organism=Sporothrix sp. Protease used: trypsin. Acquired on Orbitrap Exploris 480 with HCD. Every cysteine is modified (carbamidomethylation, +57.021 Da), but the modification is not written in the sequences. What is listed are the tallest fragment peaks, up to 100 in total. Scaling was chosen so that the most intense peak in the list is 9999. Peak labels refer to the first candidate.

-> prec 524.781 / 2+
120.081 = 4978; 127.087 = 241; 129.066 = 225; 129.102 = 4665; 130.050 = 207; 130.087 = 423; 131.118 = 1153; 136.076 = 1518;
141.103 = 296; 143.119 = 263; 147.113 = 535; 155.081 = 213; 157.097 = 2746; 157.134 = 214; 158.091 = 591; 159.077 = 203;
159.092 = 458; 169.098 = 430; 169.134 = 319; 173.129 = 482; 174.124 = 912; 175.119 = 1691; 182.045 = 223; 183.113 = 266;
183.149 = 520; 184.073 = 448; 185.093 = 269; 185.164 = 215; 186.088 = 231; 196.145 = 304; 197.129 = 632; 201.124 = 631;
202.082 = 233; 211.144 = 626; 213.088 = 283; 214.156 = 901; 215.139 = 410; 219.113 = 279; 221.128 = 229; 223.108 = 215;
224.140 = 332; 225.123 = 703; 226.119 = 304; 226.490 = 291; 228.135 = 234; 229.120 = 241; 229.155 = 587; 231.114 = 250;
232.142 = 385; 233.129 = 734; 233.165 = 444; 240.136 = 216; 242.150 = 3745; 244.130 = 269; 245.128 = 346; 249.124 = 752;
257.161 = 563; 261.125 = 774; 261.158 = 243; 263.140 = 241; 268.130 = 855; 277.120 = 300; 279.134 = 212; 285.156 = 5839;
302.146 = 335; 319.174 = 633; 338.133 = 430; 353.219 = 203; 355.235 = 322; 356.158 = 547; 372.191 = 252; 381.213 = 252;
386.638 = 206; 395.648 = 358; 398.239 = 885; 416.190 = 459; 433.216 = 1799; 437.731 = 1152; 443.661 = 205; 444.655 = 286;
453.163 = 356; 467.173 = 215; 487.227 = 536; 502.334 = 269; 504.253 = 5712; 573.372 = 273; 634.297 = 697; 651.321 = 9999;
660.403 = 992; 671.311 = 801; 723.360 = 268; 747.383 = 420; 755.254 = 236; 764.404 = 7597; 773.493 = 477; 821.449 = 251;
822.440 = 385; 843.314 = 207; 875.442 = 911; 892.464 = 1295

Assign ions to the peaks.
120.081 [immonium F], 129.102 [a1], 157.097 [b1], 158.091 [y1-NH3], 175.119 [y1], 184.073 [internal NS-H2O], 186.088 [internal AN], 202.082 [internal NS], 214.156 [internal QL-CO], 219.113 [internal FA], 232.142 [y2], 233.165 [internal LF-CO], 242.150 [internal QL], 257.161 [a2], 261.158 [internal LF], 268.130 [b2-NH3], 285.156 [b2], 302.146 [y3-NH3], 319.174 [y3], 381.213 [b3-NH3], 398.239 [b3], 416.190 [y4-NH3], 433.216 [y4], 437.731 [y8-H2O(2+)], 487.227 [y5-NH3], 504.253 [y5], 634.297 [y6-NH3], 651.321 [y6], 747.383 [y7-NH3], 764.404 [y7], 875.442 [y8-NH3], 892.464 [y8]

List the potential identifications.
[Carbamyl]-LQLFANSGR
How sure: 85%
Other possibilities: none of these, 15%

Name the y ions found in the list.
y1, y2, y3, y4, y5, y6, y7 and y8.

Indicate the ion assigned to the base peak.
Ion: y6. m/z: 651.321. Corresponds to the last 6 residues (FANSGR), charge 1+.

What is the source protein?
Bacterial surface antigen (D15) domain-containing protein (SEUCBS140593_007359, A0ABP0CDT8, Sporothrix eucalyptigena), residues 443 to 451; number of other genes with the same peptide: 2.